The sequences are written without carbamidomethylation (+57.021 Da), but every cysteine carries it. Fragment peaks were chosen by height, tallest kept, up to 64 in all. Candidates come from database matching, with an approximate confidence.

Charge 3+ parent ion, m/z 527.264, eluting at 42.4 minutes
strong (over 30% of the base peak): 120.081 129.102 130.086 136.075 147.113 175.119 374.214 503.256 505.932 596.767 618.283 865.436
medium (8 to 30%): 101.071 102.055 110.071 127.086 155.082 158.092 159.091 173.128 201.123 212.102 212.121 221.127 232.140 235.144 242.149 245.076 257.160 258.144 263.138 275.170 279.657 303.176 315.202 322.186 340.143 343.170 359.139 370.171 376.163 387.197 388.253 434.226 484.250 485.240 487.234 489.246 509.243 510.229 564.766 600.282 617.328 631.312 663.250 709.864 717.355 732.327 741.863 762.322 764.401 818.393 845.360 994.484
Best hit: PGGM[+15.9949]KVETFNDLQK (very strong)
PTMs: oxidation on M4
Calculated mass: 1578.7712 Da
Matched intensity: 44%
Bond coverage: 12 of 13
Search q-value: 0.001
Observed mass: 1578.770 Da
Matched peaks: 147.11: y1; 275.17: y2; 388.25: y3; 617.33: y5; 764.40: y6; 865.44: y7; 994.48: y8; 741.86: y13 2+; 155.08: b2; 212.10: b3; 359.14: b4; 487.23: b5; 596.77: b11 2+; 129.10: y1-H2O; 130.09: y1-NH3; 257.16: y2-H2O; 258.14: y2-NH3; 709.86: y13-CH4SO 2+; 127.09: a2; 505.93: precursor-CH4SO 3+; 101.07: immonium Q; 102.06: immonium E; 120.08: immonium F

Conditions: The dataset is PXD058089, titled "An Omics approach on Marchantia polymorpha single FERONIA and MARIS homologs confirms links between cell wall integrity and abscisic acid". The sample under study is from Marchantia polymorpha. Sample conditions: run type: fraction series; material: thallus with rhizoids; pooled conditions: Tak-1, Tak-2, Mpfer-1, Mpmri-1; extract: strong cation exchange fractionation; fraction: SCX fraction 8. The peptides result from digestion with trypsin. The instrument in this experiment was Q Exactive Plus; ions were fragmented by HCD.